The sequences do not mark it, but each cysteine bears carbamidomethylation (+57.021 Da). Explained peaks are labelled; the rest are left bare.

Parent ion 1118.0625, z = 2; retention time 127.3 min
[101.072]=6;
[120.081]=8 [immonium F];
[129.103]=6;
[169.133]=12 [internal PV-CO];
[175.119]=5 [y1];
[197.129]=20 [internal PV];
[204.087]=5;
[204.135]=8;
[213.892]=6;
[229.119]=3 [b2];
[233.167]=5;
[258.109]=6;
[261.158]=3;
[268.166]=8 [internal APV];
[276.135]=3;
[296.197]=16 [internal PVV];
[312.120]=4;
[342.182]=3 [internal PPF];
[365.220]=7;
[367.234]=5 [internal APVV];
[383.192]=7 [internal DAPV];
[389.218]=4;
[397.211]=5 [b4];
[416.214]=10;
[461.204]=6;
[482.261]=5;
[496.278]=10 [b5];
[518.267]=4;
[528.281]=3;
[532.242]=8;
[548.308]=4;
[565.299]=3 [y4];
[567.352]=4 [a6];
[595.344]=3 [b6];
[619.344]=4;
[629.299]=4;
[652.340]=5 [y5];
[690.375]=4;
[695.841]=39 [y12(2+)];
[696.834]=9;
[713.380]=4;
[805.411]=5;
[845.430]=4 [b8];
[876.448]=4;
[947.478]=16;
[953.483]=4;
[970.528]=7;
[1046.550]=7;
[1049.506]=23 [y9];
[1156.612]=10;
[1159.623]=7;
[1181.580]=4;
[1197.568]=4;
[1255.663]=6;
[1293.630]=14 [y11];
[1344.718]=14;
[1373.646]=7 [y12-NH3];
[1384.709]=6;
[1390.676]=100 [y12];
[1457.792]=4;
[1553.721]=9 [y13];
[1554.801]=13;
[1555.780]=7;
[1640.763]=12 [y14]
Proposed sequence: LDAPVVSYPPFPGNESNYLR
Chance of being right: 0.99
Competing matches: none in contention
Mods: none; Calculated monoisotopic mass: 2234.1008 Da; Explained intensity: 57%; Bond coverage: 11 of 19; Measured neutral mass: 2234.110 Da; Order not fixed by the main ion series: L1-D2, A3-P4, P10-F11, P12-E15, N17-L19

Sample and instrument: The specimen is from Dreissena rostriformis bugensis. Sample details: material: digestive gland. The protein sample was treated with trypsin for digestion. MS used: Q Exactive HF-X.